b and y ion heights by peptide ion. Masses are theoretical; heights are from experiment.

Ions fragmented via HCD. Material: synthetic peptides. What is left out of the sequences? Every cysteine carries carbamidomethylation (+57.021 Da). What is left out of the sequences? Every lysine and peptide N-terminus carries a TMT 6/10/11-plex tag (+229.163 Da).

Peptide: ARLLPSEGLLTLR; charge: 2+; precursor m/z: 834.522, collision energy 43
175.12 <9999> y1+
288.20 <1300> y2+
301.21 <2800> b1+
389.25 <800> y3+
434.28 <800> b6++
457.31 <3200> b2+
498.81 <2600> b7++
502.33 <600> y4+
527.32 <5000> b8++
570.39 <1300> b3+
583.86 <1300> b9++
615.42 <200> y5+
640.40 <400> b10++
672.44 <2099> y6+
683.48 <800> b4+
801.48 <300> y7+
867.56 <300> b6+
888.51 <200> y8+
985.57 <2300> y9+
996.60 <1800> b7+
1053.63 <3999> b8+
1098.65 <700> y10+
1166.71 <1000> b9+
1211.74 <800> y11+

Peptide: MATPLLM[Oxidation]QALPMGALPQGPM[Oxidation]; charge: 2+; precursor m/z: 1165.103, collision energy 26
263.11 <1200> y2+
320.13 <1800> y3+
448.19 <100> y4+
533.30 <300> b3+
545.24 <9999> y5+
658.32 <1000> y6+
743.43 <100> b5+
786.38 <200> y8+
856.52 <200> b6+
1003.55 <200> b7+
1014.47 <1500> y10+
1127.56 <100> y11+
1131.61 <200> b8+
1202.65 <400> b9+
1315.73 <1400> b10+
1671.88 <100> b14+
1784.97 <200> b15+

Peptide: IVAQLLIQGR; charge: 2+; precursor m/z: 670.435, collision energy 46
175.12 <3798> y1+
232.14 <1500> y2+
343.25 <6401> b1+
360.20 <1300> y3+
442.32 <4099> b2+
473.28 <1000> y4+
513.36 <4699> b3+
586.37 <900> y5+
641.42 <9999> b4+
699.45 <900> y6+
754.50 <5200> b5+
827.51 <600> y7+
867.59 <1200> b6+
898.55 <1600> y8+
997.62 <1999> y9+

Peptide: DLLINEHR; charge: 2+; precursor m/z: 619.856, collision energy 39
175.12 <9999> y1+
312.18 <9701> y2+
345.20 <5898> b1+
441.22 <300> y3+
458.28 <4299> b2+
532.80 <800> b7++
555.26 <900> y4+
571.37 <6401> b3+
668.35 <1000> y5+
684.45 <3401> b4+
781.43 <1200> y6+
798.49 <3999> b5+
894.52 <4199> y7+
927.53 <4499> b6+
1064.59 <1400> b7+

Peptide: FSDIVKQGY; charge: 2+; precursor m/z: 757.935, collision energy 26
367.16 <200> y3+
377.24 <3200> b1+
464.27 <1300> b2+
574.86 <5097> b6++
579.30 <9999> b3+
638.89 <6801> b7++
667.40 <4099> b8++
692.38 <2199> b4+
724.42 <3200> y4+
791.45 <2099> b5+
823.49 <1700> y5+
936.57 <5000> y6+
1051.60 <800> y7+
1138.63 <1999> y8+
1148.71 <300> b6+

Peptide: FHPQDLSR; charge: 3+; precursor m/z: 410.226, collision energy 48
175.12 <8300> y1+
257.65 <100> b2++
262.15 <2400> y2+
375.24 <5698> y3+
377.24 <9999> b1+
490.26 <1500> y4+
514.30 <1500> b2+
618.32 <1200> y5+
715.37 <300> y6+

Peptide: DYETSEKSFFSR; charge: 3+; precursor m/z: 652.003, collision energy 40
175.12 <9999> y1+
262.15 <1000> y2+
345.20 <7900> b1+
409.22 <700> y3+
500.79 <1100> y6++
508.26 <1500> b2+
556.29 <700> y4+
608.83 <1200> y8++
637.30 <3300> b3+
656.35 <1600> b7++
659.35 <1100> y9++
699.86 <2300> b8++
738.35 <1300> b4+
773.40 <1200> b9++
805.41 <1700> y11++
890.45 <800> b11++
954.43 <900> b6+
1317.70 <600> y9+

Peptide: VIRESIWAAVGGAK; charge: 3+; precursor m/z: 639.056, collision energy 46
224.16 <100> y2++
299.72 <1000> b3++
329.24 <2500> b1+
364.24 <500> b4++
376.28 <4499> y1+
407.75 <2600> b5++
442.32 <1600> b2+
447.31 <1700> y2+
464.29 <1600> b6++
504.33 <2400> y3+
557.33 <3798> b7++
561.36 <9999> y4+
592.85 <3501> b8++
598.42 <400> b3+
628.37 <1300> b9++
660.42 <2199> y5+
677.91 <200> b10++
706.42 <200> b11++
727.47 <300> b4+
731.46 <1400> y6+
802.50 <900> y7+
814.50 <700> b5+
927.58 <1100> b6+
988.58 <300> y8+
1101.66 <100> y9+
1113.66 <400> b7+
1184.70 <500> b8+
1255.74 <300> b9+

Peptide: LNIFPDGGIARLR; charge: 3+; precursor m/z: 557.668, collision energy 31
175.12 <781> y1+
343.25 <469> b1+
371.74 <9999> y7++
429.25 <469> y8++
457.30 <1250> b2+
477.78 <2031> y9++
515.34 <156> y4+
551.31 <312> y10++
570.38 <3281> b3+
664.88 <469> y12++
692.40 <469> b11++
717.45 <2187> b4+
742.47 <469> y7+
748.94 <469> b12++
857.50 <469> y8+
929.53 <3281> b6+
954.55 <937> y9+

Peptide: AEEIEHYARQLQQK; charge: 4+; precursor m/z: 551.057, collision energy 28
467.60 <7997> y9+++
469.74 <6000> b6++
548.31 <1999> y11+++
559.29 <3999> b3+
566.63 <1999> b12+++
632.37 <9999> y8++
700.90 <3999> y9++
801.42 <1999> b5+

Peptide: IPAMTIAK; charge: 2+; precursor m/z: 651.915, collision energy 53
343.25 <9999> b1+
376.28 <7499> y1+
440.31 <1000> b2+
447.31 <7001> y2+
511.34 <1300> b3+
560.40 <1500> y3+
642.38 <500> b4+
661.44 <900> y4+
743.43 <200> b5+
792.49 <400> y5+
863.52 <100> y6+
960.57 <200> y7+

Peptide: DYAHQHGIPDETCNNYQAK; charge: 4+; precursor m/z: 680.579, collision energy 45
224.16 <200> y2++
327.83 <100> b6+++
345.20 <2800> b1+
358.68 <1200> b4++
376.28 <7001> y1+
422.71 <2099> b5++
447.31 <9799> y2+
455.22 <100> b10+++
491.24 <2400> b6++
508.26 <2300> b2+
519.75 <9999> b7++
575.37 <3701> y3+
576.29 <2800> b8++
579.30 <5400> b3+
682.33 <900> b10++
716.36 <4099> b4+
738.43 <900> y4+
746.85 <400> b11++
844.42 <3000> b5+
852.48 <200> y5+
981.47 <500> b6+
1038.50 <1000> b7+
1151.58 <500> b8+

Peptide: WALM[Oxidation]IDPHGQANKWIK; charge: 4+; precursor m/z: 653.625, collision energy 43
376.28 <6298> y1+
416.25 <4599> b1+
468.29 <100> y8+++
487.29 <7797> b2+
489.36 <3100> y2+
513.98 <3701> y9+++
516.85 <1200> y4++
546.33 <700> y10+++
573.87 <1500> y5++
600.37 <7797> b3+
609.39 <3100> y6++
673.42 <1800> y7++
675.44 <1999> y3+
701.93 <9999> y8++
747.41 <1500> b4+
770.46 <1200> y9++
818.99 <900> y10++
860.49 <200> b5+
975.52 <1300> b6+
1032.70 <100> y4+
1146.74 <100> y5+